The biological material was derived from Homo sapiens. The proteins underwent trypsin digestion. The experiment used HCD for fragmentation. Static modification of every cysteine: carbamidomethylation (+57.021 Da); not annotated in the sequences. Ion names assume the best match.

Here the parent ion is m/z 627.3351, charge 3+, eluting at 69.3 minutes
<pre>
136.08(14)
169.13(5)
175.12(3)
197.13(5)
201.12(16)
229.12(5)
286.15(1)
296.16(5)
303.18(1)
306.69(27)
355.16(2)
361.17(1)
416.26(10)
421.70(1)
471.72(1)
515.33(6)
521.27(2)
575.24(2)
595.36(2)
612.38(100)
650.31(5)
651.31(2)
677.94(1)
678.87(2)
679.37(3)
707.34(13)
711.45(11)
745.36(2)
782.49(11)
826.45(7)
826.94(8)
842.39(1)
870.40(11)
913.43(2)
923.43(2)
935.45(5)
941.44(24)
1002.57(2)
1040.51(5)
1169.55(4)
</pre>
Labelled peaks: 175.12 = y1 +R, 303.18 = y2 +Q, 416.26 = y3 +I, 515.33 = y4 +V, 612.38 = y5 +P, 306.69 = y5++, 711.45 = y6 +V, 782.49 = y7 +A, 1002.57 = y9 +GY, 678.87 = y13++, 826.45 = y16++ +PPT, 229.12 = b2 +DL, 935.45 = b10, 1169.55 = b12 +YA, 286.15 = y2-NH3, 595.36 = y5-NH3, 201.12 = a2, 169.13 = internal VP-CO, 197.13 = internal VP, 296.16 = internal PPT, 355.16 = internal PAGE, 521.27 = internal PPTPAG, 575.24 = internal PAGEGY, 136.08 = imm Y
Leading candidate: DLPPTPAGEGYAVPVIQR, 99%
Molecular formula: C85H134N22O26 | Monoisotopic mass: 1878.9840 Da | Precursor error: -0.3 ppm | Intensity explained: 75% | Cleavages seen: 11 of 17 | Observed mass: 1878.983 Da